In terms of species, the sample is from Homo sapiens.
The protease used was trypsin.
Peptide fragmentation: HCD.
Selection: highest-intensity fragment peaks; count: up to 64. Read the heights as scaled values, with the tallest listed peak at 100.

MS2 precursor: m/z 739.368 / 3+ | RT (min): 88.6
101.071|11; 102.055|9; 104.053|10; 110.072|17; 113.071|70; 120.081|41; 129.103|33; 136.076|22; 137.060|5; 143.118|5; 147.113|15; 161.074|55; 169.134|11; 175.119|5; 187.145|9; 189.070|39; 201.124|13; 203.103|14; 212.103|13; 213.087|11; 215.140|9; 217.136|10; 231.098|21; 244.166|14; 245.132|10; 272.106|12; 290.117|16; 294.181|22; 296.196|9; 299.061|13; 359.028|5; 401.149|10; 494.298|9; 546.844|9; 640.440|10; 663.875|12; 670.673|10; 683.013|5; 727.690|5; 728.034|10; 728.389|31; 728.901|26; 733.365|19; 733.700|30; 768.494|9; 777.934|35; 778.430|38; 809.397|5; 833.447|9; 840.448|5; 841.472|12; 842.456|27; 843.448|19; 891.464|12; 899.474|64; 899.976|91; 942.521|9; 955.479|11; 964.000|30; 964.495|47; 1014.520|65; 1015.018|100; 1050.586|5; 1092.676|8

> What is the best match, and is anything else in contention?
GMTENEVEDRLTSFITVFK - firm, 99%

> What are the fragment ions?
  102.055 immonium E
  104.053 immonium M
  120.081 immonium F
  129.103 y1-H2O
  147.113 y1
  161.074 a2
  187.145 int. LT-CO
  189.070 b2
  201.124 int. TV
  203.103 int. TE-CO
  213.087 int. TE-H2O
  215.140 int. LT
  231.098 int. TE
  272.106 b3-H2O
  290.117 b3
  294.181 y2
  401.149 b4-H2O
  494.298 y4
  663.875 y11²⁺
  728.389 y12²⁺
  733.365 parent-H2O³⁺
  733.700 parent-NH3³⁺
  777.934 y13²⁺
  778.430 y13²⁺+i
  833.447 y14-H2O²⁺
  842.456 y14²⁺
  899.474 y15²⁺
  899.976 y15²⁺+i
  955.479 y16-NH3²⁺
  964.000 y16²⁺
  964.495 y16²⁺+i
  1014.520 y17²⁺
  1015.018 y17²⁺+i

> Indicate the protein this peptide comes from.
Cullin-2 (CUL2, Q13617), residues 405 to 423.

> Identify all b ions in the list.
b2 and b3.

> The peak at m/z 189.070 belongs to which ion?
Peak at m/z 189.070, assigned b2: the first 2 residues (GM), charge 1+.

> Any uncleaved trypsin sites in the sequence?
1, C-terminal to R10.